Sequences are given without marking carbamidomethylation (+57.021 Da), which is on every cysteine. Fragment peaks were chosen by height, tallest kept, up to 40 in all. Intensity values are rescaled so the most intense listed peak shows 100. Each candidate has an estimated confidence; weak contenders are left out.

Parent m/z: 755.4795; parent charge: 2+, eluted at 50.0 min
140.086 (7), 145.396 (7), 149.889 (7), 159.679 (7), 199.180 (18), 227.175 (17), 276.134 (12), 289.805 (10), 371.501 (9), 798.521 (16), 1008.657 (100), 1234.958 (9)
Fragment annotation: 1008.657 -> y10, 199.180 -> a2, 227.175 -> b2, 798.521 -> y8, 276.134 -> int(FQ)
Peptide matches: {"LIFQPIGLLAAVVR": "60%"}
Observed mass: 1508.944 Da

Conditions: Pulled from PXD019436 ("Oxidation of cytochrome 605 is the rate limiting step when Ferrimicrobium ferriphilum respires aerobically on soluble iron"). The sample material stems from Ferrimicrobium acidiphilum DSM 19497. Conditions of this sample: strain: DSM 19497; material: cells. Protein digestion was performed with trypsin. Measured on Orbitrap Fusion (HCD).